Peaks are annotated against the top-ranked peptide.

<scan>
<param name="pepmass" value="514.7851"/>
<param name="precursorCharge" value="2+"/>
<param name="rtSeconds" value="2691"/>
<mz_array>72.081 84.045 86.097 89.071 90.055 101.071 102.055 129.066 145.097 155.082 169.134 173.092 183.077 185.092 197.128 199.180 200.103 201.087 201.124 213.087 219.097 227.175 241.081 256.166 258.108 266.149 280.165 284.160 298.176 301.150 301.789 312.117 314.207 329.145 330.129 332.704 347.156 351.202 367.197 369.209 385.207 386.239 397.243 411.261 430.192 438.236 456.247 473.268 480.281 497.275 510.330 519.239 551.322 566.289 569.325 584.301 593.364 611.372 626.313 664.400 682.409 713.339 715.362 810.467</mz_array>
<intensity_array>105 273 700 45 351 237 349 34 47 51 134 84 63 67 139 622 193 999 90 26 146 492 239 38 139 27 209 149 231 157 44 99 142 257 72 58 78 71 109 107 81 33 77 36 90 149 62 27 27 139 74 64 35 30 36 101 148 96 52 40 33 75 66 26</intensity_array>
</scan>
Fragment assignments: 201.087: y2-H2O, 86.097: imm(L/I), 199.180: a2, 227.175: b2, 90.055: y1, 102.055: imm(E), 84.045: imm(E-H2O), 329.145: y3-H2O, 101.071: imm(Q), 298.176: internal LSP, 280.165: internal LSP-H2O, 200.103: internal AQ, 301.150: internal TAQ, 284.160: internal SPV, 593.364: b6-H2O, 219.097: y2, 314.207: b3, 197.128: internal PV, 258.108: internal QE, 169.134: internal PV-CO, 72.081: imm(V), 611.372: b6, 201.124: internal LS, 430.192: internal TAQE, 173.092: internal TA, 385.207: internal SPVT, 347.156: y3, 397.243: internal LSPV, 510.330: b5, 330.129: y3-NH3, 185.092: internal SP, 715.362: y7, 519.239: y5, 626.313: internal PVTAQE, 155.082: internal TA-H2O, 145.097: internal TA-CO, 664.400: b7-H2O, 411.261: b4, 682.409: b7, 266.149: internal SPV-H2O, 810.467: b8
Sequence: ILSPVTAQEA, almost certain, 99%
Mods: none | Monoisotopic mass: 1027.5550 Da | Precursor mass error: +0.7 ppm | Intensity explained: 82% | Cleavages seen: 8 of 9 | Neutral mass: 1027.556 Da

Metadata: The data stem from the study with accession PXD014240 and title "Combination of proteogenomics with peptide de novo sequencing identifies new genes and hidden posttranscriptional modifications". The sample analysed here came from Sordaria macrospora. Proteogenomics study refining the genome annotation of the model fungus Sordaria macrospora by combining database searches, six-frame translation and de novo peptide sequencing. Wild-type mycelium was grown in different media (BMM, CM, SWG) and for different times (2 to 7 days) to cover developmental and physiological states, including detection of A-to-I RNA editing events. Sample conditions: strain: R19027 (wild type); genotype: wild type; genome: PRJNA391581; material: mycelium; time: 7 days; medium: BMM liquid medium; method: trypsin digestion, pH 8. Proteins were subjected to digestion with trypsin.